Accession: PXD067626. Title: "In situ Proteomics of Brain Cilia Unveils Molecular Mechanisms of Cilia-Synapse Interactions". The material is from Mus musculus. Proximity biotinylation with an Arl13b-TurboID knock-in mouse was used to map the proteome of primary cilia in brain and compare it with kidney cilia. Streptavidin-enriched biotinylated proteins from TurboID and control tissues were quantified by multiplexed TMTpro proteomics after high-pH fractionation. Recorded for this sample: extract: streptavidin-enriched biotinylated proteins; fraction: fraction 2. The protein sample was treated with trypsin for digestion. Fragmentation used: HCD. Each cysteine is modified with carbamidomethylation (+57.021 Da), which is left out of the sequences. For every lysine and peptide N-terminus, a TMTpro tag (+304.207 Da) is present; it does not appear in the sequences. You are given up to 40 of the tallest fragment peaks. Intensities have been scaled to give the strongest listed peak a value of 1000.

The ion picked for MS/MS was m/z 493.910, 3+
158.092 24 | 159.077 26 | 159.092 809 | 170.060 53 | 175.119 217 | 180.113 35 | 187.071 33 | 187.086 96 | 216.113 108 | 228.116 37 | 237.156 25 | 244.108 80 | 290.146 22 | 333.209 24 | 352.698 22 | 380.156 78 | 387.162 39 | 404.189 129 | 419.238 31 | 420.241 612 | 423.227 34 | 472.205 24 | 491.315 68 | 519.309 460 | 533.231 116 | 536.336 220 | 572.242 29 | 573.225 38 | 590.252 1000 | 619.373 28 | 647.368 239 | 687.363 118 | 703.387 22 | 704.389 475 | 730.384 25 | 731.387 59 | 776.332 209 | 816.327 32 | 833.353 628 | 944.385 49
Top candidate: DVQGWGENDR [very strong, 99%]
Chemical formula: C56[13C]7H95N17[15N]2O22
Calculated monoisotopic mass: 1478.7075 Da
Share of listed intensity explained: 89%
Cleavages seen: 9 of 9
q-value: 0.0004
Neutral mass: 1478.708 Da
Annotated peaks: 590.252 -> y5, 159.092 -> W immonium, 833.353 -> y7, 420.241 -> b1, 704.389 -> b4, 519.309 -> b2, 647.368 -> b3, 175.119 -> y1, 776.332 -> y6, 404.189 -> y3, 687.363 -> b4-NH3, 533.231 -> y4, 216.113 -> internal-GW-CO, 244.108 -> internal-GW, 380.156 -> y6-NH3++, 491.315 -> a2, 944.385 -> y8-NH3, 387.162 -> y3-NH3, 573.225 -> y5-NH3, 187.071 -> internal-GE, 816.327 -> y7-NH3, 572.242 -> y5-H2O, 619.373 -> a3, 159.077 -> internal-GE-CO, 472.205 -> y8-H2O++, 158.092 -> y1-NH3, 290.146 -> y2